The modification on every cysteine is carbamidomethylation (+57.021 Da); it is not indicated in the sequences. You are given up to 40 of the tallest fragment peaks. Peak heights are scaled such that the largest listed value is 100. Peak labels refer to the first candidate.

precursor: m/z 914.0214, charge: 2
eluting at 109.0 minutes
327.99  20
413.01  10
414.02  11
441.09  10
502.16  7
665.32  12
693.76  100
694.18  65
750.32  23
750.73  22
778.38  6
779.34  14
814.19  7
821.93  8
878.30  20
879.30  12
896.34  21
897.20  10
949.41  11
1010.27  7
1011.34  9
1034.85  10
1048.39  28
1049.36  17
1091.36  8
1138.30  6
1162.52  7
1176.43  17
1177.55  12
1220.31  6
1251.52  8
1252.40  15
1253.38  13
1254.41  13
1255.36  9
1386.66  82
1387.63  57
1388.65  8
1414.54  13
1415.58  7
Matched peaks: 502.16 = y4, 665.32 = y5 +Y, 878.30 = y7 +NV, 1048.39 = y9 +GI, 1176.43 = y10 +Q, 1386.66 = y12 +PI, 693.76 = y12(2+), 750.32 = y13(2+) +L, 327.99 = b3 +IDV, 441.09 = b4 +L, 779.34 = b7 +PIQ, 949.41 = b9 +GI, 1162.52 = b11 +NV, 879.30 = y7 M+1, 1049.36 = y9 M+1, 1177.55 = y10 M+1, 1387.63 = y12 M+1
Best candidate: IDVLPIQGINVYDIVR
Est. probability: 0.90
Next best: none found
Modifications: none
Elemental formula: C84H139N21O24
Precursor mass error: -1.1 ppm
Matched intensity: 61%
Bonds covered: 7 of 15
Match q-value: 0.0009
Observed mass: 1826.028 Da
Peptide ends: one end was not made by the enzyme

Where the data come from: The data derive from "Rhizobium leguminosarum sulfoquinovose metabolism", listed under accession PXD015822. Sample source (organism): Rhizobium cf. leguminosarum. Sample details: material: whole cell lysate; treatment: sulfoquinovose. Enzyme: trypsin. Acquisition details: instrument LTQ Orbitrap Elite, fragmentation CID. Fragments were measured at unit resolution, so match them within 0.5 m/z.